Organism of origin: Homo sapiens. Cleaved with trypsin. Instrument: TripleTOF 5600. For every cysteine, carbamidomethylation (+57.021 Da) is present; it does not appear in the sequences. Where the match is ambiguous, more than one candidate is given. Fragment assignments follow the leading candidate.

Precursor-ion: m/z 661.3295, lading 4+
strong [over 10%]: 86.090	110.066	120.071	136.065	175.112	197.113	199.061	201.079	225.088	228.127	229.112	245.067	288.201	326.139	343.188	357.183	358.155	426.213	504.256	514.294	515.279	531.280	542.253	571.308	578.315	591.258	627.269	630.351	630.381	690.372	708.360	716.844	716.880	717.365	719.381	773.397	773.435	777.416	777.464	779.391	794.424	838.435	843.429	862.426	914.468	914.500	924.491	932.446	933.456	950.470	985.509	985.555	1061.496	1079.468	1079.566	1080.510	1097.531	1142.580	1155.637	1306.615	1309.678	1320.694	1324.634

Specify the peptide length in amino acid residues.
Number of residues: 23.

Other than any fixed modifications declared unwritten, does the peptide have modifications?
None to report.

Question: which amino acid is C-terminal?
R = arginine.

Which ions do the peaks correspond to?
288.20 → y(2) +IR
531.28 → y(4) +NE
630.35 → y(5) +V
777.42 → y(6) +F
914.50 → y(7) +H
985.51 → y(8) +A
1155.64 → y(10) +GL
578.32 → y(10) 2+
716.88 → y(12) 2+ +NY
773.40 → y(13) 2+ +L
838.44 → y(22) 3+
358.16 → b(3) +EDL
1097.53 → b(10)
1324.63 → b(12) +LN
933.46 → b(17) 2+
708.36 → y(12)-NH3 2+
950.47 → b(9)-H2O
1306.62 → b(12)-H2O

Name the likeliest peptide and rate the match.
- EDLLSHTTAELNYGLAHFVNEIR (almost certain, 99%)

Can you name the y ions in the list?
y2, y4, y5, y6, y7, y8, y10, y12, y13 and y22.

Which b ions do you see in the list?
b3, b10, b12 and b17.

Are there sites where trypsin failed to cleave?
None were missed.

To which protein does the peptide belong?
Zinc finger MYM-type protein 2 (ZMYM2, Q9UBW7), residues 1108 to 1130.